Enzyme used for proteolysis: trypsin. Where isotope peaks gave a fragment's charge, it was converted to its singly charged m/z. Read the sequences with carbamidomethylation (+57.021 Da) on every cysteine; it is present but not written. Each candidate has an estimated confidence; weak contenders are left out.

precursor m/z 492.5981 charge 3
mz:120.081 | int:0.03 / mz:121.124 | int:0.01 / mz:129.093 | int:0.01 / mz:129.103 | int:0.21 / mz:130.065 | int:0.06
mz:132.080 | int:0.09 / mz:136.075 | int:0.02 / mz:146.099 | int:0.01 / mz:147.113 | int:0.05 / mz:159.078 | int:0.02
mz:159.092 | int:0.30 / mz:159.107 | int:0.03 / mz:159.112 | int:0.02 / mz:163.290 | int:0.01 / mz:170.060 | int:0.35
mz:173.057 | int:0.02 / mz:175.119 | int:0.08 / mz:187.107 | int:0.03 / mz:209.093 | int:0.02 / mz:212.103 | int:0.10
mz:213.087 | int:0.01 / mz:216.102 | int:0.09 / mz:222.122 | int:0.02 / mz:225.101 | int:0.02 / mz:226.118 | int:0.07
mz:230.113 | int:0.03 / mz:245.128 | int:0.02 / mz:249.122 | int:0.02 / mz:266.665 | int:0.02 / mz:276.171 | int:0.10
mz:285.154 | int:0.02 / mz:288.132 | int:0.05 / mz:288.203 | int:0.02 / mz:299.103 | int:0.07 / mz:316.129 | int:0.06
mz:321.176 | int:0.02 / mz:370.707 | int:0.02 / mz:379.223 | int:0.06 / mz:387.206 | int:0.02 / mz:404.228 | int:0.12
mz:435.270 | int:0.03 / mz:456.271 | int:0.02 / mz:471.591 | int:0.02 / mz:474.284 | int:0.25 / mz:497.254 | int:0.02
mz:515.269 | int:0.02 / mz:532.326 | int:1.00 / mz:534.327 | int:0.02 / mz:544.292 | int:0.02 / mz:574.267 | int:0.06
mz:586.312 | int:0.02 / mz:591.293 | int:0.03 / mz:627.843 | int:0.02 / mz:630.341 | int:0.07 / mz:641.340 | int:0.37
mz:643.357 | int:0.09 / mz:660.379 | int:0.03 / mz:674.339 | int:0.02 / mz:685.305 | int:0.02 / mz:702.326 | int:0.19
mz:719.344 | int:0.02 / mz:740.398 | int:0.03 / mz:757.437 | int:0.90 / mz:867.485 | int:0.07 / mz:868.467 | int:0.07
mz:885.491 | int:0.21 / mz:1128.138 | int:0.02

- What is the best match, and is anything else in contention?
  #1 WEFKQPQPFLR (99%)

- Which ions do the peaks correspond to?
  * 532.326 = y4
* 757.437 = y6
* 159.092 = imm W
* 885.491 = y7
* 702.326 = b5-NH3
* 404.228 = int. FKQ
* 276.171 = int. FK
* 643.357 = y5-NH3
* 175.119 = y1
* 868.467 = y7-NH3
* 226.118 = int. QP
* 379.223 = y6++
* 316.129 = b2
* 574.267 = b4-NH3
* 288.132 = a2
* 435.270 = y3
* 591.293 = b4
* 740.398 = y6-NH3
* 120.081 = imm F
* 660.379 = y5
* 266.665 = y4++
* 370.707 = y6-NH3++
* 245.128 = int. PF
* 288.203 = y2
* 719.344 = b5

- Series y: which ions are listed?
  y1, y2, y3, y4, y5, y6 and y7.

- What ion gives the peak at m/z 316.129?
  At m/z 316.129: b2, corresponding to the first 2 residues (WE), charge 1+.